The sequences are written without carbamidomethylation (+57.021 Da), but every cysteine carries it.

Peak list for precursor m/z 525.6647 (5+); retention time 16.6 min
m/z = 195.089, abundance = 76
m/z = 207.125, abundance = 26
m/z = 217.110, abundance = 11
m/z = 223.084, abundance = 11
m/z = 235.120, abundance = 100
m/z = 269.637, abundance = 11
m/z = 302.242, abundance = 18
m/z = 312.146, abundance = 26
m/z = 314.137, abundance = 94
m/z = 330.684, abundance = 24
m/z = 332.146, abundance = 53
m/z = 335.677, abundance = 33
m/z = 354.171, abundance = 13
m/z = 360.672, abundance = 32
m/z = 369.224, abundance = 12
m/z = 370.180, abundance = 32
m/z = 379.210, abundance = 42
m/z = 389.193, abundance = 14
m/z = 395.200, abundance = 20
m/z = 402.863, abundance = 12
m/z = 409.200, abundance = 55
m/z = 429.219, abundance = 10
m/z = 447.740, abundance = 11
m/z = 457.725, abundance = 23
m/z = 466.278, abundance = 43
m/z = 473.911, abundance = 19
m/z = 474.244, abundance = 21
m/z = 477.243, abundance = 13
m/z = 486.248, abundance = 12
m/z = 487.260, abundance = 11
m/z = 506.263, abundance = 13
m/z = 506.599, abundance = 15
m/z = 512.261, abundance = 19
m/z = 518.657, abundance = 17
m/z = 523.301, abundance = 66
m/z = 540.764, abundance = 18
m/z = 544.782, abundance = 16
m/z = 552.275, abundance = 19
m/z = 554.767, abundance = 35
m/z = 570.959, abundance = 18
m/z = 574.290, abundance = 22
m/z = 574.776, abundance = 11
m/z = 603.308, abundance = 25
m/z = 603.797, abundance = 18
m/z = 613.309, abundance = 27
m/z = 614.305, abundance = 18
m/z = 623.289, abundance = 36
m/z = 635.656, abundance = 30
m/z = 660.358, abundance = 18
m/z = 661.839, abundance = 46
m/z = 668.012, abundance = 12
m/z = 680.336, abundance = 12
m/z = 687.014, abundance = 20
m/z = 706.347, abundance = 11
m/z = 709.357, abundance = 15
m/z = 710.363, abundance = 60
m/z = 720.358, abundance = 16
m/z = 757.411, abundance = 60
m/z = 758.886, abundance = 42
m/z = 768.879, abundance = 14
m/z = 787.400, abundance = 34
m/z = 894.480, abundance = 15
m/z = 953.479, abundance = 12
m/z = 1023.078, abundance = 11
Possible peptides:
1. GHHPHGPPPHGPPPHGHHPHGPPPR, 99%
Formula: C119H162N44O26; Monoisotopic mass: 2623.2707 Da; Mass error: +6.2 ppm; Intensity explained: 77%; Organism: Equus caballus; Observed mass: 2623.287 Da; Order taken from the database: G1-H2, P4-H5, G16-H17, P23-R25
Annotated peaks: 195.089: b2, 207.125: internal-HP-CO, 235.120: internal-HP, 312.146: b6++, 314.137: b3-H2O, 330.684: y6++, 332.146: b3, 360.672: b7++, 369.224: y3, 370.180: b11+++, 379.210: y7++, 389.193: internal-PHGP, 409.200: b8++, 447.740: y8++, 457.725: b9++, 466.278: y4, 473.911: y13+++, 474.244: y13+++ iso1, 486.248: internal-PHGPP, 506.263: y14+++, 506.599: y14+++ iso1, 523.301: y5, 544.782: y10++, 554.767: b11++, 570.959: y16+++, 603.308: y17+++, 613.309: y11++, 623.289: b6, 635.656: y18+++, 660.358: y6, 661.839: y12++, 668.012: y19+++, 687.014: y20+++, 710.363: y13++, 757.411: y7, 758.886: y14++, 768.879: b15++, 787.400: y15++, 894.480: y8

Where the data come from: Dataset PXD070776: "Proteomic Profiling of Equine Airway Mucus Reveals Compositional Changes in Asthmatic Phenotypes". This one is from Equus caballus. Conditions of this sample: material: airway mucus from bronchoalveolar lavage fluid; extract: Alcian Blue precipitated mucus pellet, FASP tryptic digest. Digestion protease: trypsin. The mass spectrometer used was Q Exactive HF, with HCD as the fragmentation method.